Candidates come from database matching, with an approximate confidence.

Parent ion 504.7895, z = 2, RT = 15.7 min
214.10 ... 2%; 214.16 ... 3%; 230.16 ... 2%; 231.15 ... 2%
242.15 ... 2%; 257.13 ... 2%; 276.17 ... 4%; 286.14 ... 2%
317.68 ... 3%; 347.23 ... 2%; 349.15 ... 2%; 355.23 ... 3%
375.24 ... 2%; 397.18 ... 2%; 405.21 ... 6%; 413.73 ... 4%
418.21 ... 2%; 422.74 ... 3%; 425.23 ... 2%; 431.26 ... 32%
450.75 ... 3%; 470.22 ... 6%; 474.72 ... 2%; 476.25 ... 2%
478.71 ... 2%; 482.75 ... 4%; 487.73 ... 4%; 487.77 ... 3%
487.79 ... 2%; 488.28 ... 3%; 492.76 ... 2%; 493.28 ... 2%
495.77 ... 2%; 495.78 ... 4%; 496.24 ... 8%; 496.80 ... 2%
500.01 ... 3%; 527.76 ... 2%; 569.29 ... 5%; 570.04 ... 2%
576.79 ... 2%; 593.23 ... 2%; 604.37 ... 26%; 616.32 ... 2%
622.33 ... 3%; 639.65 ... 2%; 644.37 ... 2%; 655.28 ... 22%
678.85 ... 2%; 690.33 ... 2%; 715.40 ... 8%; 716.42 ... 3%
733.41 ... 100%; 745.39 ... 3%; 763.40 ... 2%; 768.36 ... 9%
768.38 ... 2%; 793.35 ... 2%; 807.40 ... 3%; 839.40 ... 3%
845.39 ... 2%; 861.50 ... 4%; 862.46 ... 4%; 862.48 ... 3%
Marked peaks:
- y(3) +TVK, 347.23
- y(6) +GSL, 604.37
- y(7) +E, 733.41
- y(8) +K, 861.50
- y(8)^2+, 431.26
- b(2) +FK, 276.17
- b(3) +E, 405.21
- b(7), 763.40
- b(8) +V, 862.46
- y(7)-18, 715.40
- y(8)-17^2+, 422.74
- b(7)-18, 745.39
- p-18^2+, 495.78
ID: FKEGSLTVK, confident, 99%
PTMs: none
Precursor error: -0.7 ppm
Source protein: Unconventional myosin-Ia (MYO1A, P10568)
Organism: Bos taurus

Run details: The sample was prepared from Bos taurus. Recorded for this sample: material: feces; setting: rewilded free-ranging herd, forest and coastal foraging; extract: microbial cell protein, in-gel tryptic digest. Protease used: trypsin. Acquisition instrument: timsTOF Pro.